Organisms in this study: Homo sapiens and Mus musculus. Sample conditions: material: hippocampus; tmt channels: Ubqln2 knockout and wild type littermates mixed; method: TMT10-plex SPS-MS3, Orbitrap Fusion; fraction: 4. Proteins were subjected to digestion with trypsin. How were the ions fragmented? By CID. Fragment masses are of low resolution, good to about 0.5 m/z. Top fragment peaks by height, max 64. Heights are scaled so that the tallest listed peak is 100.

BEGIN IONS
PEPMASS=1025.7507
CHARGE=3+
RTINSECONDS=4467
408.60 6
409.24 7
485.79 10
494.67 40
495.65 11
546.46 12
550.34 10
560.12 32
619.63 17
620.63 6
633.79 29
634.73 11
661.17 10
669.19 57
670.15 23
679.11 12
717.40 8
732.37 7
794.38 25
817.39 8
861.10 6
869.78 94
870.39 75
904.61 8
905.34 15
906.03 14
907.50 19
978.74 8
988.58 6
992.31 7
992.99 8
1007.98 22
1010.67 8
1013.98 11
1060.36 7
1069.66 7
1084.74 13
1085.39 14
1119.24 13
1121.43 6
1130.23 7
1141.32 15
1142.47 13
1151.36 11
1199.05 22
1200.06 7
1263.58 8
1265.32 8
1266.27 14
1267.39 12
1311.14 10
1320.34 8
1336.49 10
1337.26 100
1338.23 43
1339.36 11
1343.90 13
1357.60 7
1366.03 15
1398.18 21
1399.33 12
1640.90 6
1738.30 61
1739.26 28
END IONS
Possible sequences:
  (+229.16)-DGYHDNGMFAPGGESC(+57.02)EDIDEC(+57.02)GTGR (99%)
Modifications: a TMT 6/10/11-plex tag on the N-terminus, carbamidomethylation on C16 and carbamidomethylation on C22 | Molecular formula: C121[13C]4H184N35[15N]O49S3 | Calculated monoisotopic mass: 3074.2280 Da | Explained intensity: 58% | Cleavages seen: 14 of 25 | From protein: Protein kinase C-binding protein NELL2 (Nell2, Q61220) | Species: Mus musculus | Precursor neutral mass: 3074.230 Da | Residues whose order the peaks leave open: G2-D5, N6-G7, P11-E14, E17-D18, G23-R26
Labelled peaks: {"1337.26": "b10 or y24++", "869.78": "y16++", "1738.30": "y16", "669.19": "b10++", "494.67": "b7++", "560.12": "b8++", "633.79": "b9++", "1739.26": "y16 M+1", "1199.05": "b20++", "1398.18": "y12", "1366.03": "y25++", "1141.32": "b19++", "905.34": "y17++", "1266.27": "b9", "1084.74": "b18++", "1343.90": "b22++", "1119.24": "b8", "1267.39": "b9 M+1", "679.11": "y6", "1399.33": "y12 M+1", "1151.36": "y10", "1311.14": "y11", "1320.34": "b10-NH3", "978.74": "y18++", "1263.58": "b21++", "1130.23": "y21++", "409.24": "b5++"}